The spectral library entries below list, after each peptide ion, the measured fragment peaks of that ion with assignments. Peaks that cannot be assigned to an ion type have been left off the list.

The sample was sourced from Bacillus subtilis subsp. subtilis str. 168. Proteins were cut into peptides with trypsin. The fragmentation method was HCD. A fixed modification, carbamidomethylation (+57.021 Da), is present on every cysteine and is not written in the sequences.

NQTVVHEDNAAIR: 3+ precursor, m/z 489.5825
• mz: 102.0547 ab: 11.0 ion: imm. E
• mz: 110.0709 ab: 100.0 ion: imm. H
• mz: 158.0913 ab: 6.9 ion: y1-NH3+
• mz: 173.1275 ab: 28.9 ion: int(TV-CO)
• mz: 175.1180 ab: 38.9 ion: y1+
• mz: 183.1114 ab: 7.2 ion: int(TV-H2O)
• mz: 201.1221 ab: 21.2 ion: int(TV)
• mz: 226.0811 ab: 21.6 ion: b2-NH3+
• mz: 237.1331 ab: 26.5 ion: int(VH)
• mz: 243.1074 ab: 11.8 ion: b2+
• mz: 267.1072 ab: 12.9 ion: int(HE)
• mz: 271.1753 ab: 7.4 ion: y2-NH3+
• mz: 288.2005 ab: 21.8 ion: y2+
• mz: 359.2384 ab: 38.5 ion: y3+
• mz: 382.1327 ab: 6.8 ion: int(HED)
• mz: 430.2753 ab: 17.3 ion: y4+
• mz: 454.7163 ab: 7.2 ion: y8-NH3++
• mz: 463.2258 ab: 55.0 ion: y8++
• mz: 512.7588 ab: 15.8 ion: y9++
• mz: 544.3181 ab: 38.3 ion: y5+
• mz: 562.2893 ab: 7.7 ion: y10++
• mz: 659.3433 ab: 48.0 ion: y6+
• mz: 770.3761 ab: 10.1 ion: y7-H2O+
• mz: 771.3630 ab: 7.7 ion: y7-NH3+
• mz: 788.3865 ab: 79.4 ion: y7+
• mz: 908.4128 ab: 7.1 ion: y8-NH3+
• mz: 925.4454 ab: 41.5 ion: y8+
• mz: 1024.5131 ab: 14.4 ion: y9+
Probability: 99%

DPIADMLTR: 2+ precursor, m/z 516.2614
• mz: 112.0863 ab: 23.5 ion: imm. R-NH3
• mz: 175.1180 ab: 38.9 ion: y1+
• mz: 185.0903 ab: 44.4 ion: a2+
• mz: 213.0857 ab: 55.0 ion: b2+
• mz: 520.2870 ab: 63.8 ion: y4+
• mz: 635.3072 ab: 44.1 ion: y5+
• mz: 706.3497 ab: 100.0 ion: y6+
• mz: 819.4364 ab: 32.4 ion: y7+
Probability: 99%

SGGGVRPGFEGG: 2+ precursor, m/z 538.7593
• mz: 102.0547 ab: 57.9 ion: imm. E
• mz: 117.0654 ab: 52.7 ion: a2+
• mz: 120.0805 ab: 70.5 ion: imm. F
• mz: 127.0862 ab: 32.0 ion: int(PG-CO)
• mz: 133.0602 ab: 100.0 ion: y2+
• mz: 145.0601 ab: 73.4 ion: b2+
• mz: 155.0808 ab: 60.5 ion: int(PG)
• mz: 202.0813 ab: 24.9 ion: b3+
• mz: 244.0918 ab: 43.3 ion: y3-H2O+
• mz: 259.1024 ab: 24.2 ion: b4+
• mz: 431.1893 ab: 20.0 ion: int(PGFE)
• mz: 514.2706 ab: 64.1 ion: b6+
• mz: 563.2442 ab: 28.9 ion: y6+
• mz: 668.3450 ab: 22.2 ion: b8+
• mz: 719.3430 ab: 47.6 ion: y7+
• mz: 787.4166 ab: 72.1 ion: a9+
• mz: 800.4009 ab: 35.6 ion: y8-H2O+
• mz: 815.4106 ab: 55.3 ion: b9+
• mz: 857.4252 ab: 31.9 ion: y9-H2O+
• mz: 875.4307 ab: 29.3 ion: y9+
• mz: 916.4575 ab: 47.9 ion: a10+
• mz: 932.4519 ab: 55.3 ion: y10+
• mz: 944.4548 ab: 48.8 ion: b10+
• mz: 989.4763 ab: 24.3 ion: y11+
Probability: 99%

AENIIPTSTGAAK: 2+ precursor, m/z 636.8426
• mz: 102.0547 ab: 5.8 ion: imm. E
• mz: 129.1017 ab: 32.0 ion: y1-H2O+
• mz: 173.0914 ab: 12.0 ion: a2+
• mz: 199.1067 ab: 4.2 ion: int(PT)
• mz: 200.1383 ab: 27.7 ion: y2-H2O+
• mz: 201.0860 ab: 27.1 ion: b2+
• mz: 226.0817 ab: 3.9 ion: int(EN-H2O)
• mz: 228.1332 ab: 15.5 ion: int(NI)
• mz: 244.0916 ab: 6.8 ion: int(EN)
• mz: 315.1283 ab: 62.0 ion: b3+
• mz: 346.2071 ab: 8.4 ion: y4+
• mz: 400.2177 ab: 26.0 ion: a4+
• mz: 428.2126 ab: 22.6 ion: b4+
• mz: 447.2535 ab: 6.4 ion: y5+
• mz: 515.2428 ab: 5.9 ion: int(PTSTGA)
• mz: 534.2853 ab: 9.6 ion: y6+
• mz: 714.3725 ab: 7.2 ion: y8-H2O+
• mz: 732.3850 ab: 100.0 ion: y8+
• mz: 845.4689 ab: 29.0 ion: y9+
Probability: 99%